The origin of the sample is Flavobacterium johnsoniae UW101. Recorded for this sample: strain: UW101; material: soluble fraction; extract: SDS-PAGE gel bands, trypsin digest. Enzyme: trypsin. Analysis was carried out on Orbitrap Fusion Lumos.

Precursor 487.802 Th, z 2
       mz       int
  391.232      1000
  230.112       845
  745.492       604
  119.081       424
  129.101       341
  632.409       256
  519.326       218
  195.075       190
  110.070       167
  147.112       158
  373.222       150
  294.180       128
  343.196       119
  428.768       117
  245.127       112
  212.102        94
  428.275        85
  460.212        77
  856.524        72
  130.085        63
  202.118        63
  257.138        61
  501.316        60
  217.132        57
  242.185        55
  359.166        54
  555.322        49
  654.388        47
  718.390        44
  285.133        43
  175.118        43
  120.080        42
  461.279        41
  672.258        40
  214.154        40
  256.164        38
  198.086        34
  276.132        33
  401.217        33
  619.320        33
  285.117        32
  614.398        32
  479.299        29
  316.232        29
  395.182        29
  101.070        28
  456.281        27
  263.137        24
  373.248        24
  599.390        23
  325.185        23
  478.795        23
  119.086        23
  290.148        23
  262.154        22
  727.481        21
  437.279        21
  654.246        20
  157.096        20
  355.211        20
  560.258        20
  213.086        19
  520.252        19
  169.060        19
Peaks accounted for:
147.112	y(1) +K
294.180	y(2) +F
391.232	y(3) +P
519.326	y(4) +K
632.409	y(5) +L
745.492	y(6) +I
373.248	y(6)^2
437.279	y(7)^2 +Q
230.112	b(2) +TQ
343.196	b(3) +I
456.281	b(4) +L
129.101	y(1)-H2O
130.085	y(1)-NH3
373.222	y(3)-H2O
501.316	y(4)-H2O
856.524	y(7)-NH3
428.768	y(7)-NH3^2
212.102	b(2)-H2O
213.086	b(2)-NH3
325.185	b(3)-H2O
202.118	a(2)
478.795	prec-H2O^2
217.132	internal-PF-CO
242.185	internal-LK
245.127	internal-PF
101.070	Imm-Q
120.080	Imm-F
Candidates:
1. TQILKPFK, 0.99
Calculated monoisotopic mass: 973.5961 Da
Intensity explained: 70%
Backbone bonds with an ion: 7 of 7
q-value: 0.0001
Protein match: Beta-galactosidase (Fjoh_4102, A5FCG4)
Species: Flavobacterium johnsoniae
Probably mixed in: GVVVVTM[+15.9949]PR (2+), giving b(2) 157.096, y(1) 175.118, b(3) 256.164, y(4) 520.252, y(5) 619.320, y(6) 718.390